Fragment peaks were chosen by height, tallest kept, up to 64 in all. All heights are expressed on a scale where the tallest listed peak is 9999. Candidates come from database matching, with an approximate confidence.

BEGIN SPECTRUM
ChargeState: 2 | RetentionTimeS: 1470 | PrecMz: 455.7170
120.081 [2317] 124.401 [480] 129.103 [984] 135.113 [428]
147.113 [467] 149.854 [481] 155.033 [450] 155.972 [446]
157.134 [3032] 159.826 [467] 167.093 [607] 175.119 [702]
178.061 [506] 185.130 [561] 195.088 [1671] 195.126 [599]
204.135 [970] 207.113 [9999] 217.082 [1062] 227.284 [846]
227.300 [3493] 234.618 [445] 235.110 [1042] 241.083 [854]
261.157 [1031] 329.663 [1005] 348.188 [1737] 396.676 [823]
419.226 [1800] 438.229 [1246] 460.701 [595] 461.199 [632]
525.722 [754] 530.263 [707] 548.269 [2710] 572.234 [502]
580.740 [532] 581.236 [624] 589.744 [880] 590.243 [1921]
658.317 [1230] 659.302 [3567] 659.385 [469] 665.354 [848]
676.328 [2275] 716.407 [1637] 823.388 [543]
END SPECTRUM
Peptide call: SFQEASGGK (0.99)
Theoretical neutral mass: 909.4192 Da
Error: +0.3 ppm
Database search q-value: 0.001
Neutral mass: 909.419 Da
Specificity: one end was not made by the enzyme
Peak annotations: {"y1": 147.113, "y2": 204.135, "y3": 261.157, "y4": 348.188, "y5": 419.226, "y6": 548.269, "y7": 676.328, "b2": 235.110, "y1-H2O": 129.103, "y6-H2O": 530.263, "y7-H2O": 658.317, "y7-NH3": 659.302, "y7-H2O++": 329.663, "a2": 207.113, "imm F": 120.081}

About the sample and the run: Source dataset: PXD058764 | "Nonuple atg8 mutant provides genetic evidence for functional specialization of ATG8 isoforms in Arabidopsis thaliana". This sample is of Arabidopsis thaliana origin. Proteolysis was carried out with trypsin. Note that the data were acquired on Orbitrap Exploris 480 with HCD fragmentation.